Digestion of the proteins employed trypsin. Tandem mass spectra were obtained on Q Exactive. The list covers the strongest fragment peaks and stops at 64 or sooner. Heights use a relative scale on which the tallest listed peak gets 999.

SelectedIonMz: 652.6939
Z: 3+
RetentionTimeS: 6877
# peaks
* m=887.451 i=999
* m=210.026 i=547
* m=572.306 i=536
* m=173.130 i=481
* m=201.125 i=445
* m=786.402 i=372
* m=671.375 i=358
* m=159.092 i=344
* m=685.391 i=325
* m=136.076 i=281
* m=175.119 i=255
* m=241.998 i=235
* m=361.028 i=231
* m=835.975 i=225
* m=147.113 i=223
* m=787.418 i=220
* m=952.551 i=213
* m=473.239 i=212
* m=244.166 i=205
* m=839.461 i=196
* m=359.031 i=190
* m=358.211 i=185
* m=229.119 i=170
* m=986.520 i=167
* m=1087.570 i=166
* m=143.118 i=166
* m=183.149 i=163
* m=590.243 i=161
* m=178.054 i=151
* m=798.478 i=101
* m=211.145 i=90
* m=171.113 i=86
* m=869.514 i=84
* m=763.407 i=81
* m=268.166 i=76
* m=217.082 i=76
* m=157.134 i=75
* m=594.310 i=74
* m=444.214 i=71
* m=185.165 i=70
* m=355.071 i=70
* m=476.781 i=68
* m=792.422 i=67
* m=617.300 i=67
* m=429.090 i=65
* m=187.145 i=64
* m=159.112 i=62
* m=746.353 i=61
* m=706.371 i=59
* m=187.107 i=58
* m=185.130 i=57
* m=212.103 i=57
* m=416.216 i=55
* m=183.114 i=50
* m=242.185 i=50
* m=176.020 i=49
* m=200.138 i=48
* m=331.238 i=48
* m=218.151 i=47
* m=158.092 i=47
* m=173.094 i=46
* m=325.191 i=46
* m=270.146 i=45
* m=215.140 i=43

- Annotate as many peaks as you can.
  int GI-CO = 143.12; y1 = 147.11; int LA-CO = 157.13; int GI = 171.11; int AT = 173.09; int TV-CO = 173.13; int TV-H2O = 183.11; int LA = 185.13; int TV = 201.13; int NP = 212.10; int TD = 217.08; b2 = 242.19; y2 = 244.17; y3 = 358.21; y4 = 473.24; b10-H2O^2 = 476.78; b6 = 572.31; y6 = 671.38; b7 = 685.39; y15-NH3^2 = 763.41; y7 = 786.40; b8 = 798.48; b9 = 869.51; y8 = 887.45; b10-H2O = 952.55; y9 = 986.52; y10 = 1087.57

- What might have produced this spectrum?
  LKDGTGILATVTDVVDNPK 0.99

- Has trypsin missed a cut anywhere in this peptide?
  Missed cleavages: 1; C-terminal to K2.